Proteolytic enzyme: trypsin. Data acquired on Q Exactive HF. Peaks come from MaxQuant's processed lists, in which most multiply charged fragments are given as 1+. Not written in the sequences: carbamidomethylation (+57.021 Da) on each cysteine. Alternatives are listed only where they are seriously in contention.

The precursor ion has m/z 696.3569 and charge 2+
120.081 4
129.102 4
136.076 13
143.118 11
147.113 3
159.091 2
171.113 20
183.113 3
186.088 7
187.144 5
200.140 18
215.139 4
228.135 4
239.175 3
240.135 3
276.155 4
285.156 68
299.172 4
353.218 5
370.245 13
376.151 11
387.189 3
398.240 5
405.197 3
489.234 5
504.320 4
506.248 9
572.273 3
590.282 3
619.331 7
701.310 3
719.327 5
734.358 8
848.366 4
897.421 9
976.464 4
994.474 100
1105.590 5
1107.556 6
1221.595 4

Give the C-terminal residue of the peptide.
Lysine, K.

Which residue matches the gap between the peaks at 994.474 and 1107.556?
The gap is 113.082, which matches leucine or isoleucine (L/I), residue mass 113.084.

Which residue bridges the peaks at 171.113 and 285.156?
The residue matching the gap of 114.043 is asparagine (N), residue mass 114.043.

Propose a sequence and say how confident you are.
VANLPYDLTEEK - 99%

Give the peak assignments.
* 129.102 = y1-H2O
* 136.076 = Imm-Y
* 143.118 = a2
* 147.113 = y1
* 171.113 = b2
* 186.088 = internal AN
* 187.144 = internal LT-CO
* 200.140 = internal NL-CO
* 215.139 = internal LT
* 228.135 = internal NL
* 276.155 = y2
* 285.156 = b3
* 299.172 = internal ANL
* 370.245 = a4
* 376.151 = internal PYD
* 387.189 = y3-H2O
* 398.240 = b4
* 405.197 = y3
* 489.234 = internal LPYD
* 506.248 = y4
* 590.282 = internal PYDLT
* 619.331 = y5
* 719.327 = internal PYDLTE
* 734.358 = y6
* 897.421 = y7
* 976.464 = y8-H2O
* 994.474 = y8
* 1107.556 = y9
* 1221.595 = y10

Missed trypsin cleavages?
No.

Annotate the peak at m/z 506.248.
m/z 506.248 = y4; the last 4 residues (TEEK), charge 1+.

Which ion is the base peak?
You are looking at y8 at m/z 994.474, which corresponds to the last 8 residues (PYDLTEEK), charge 1+.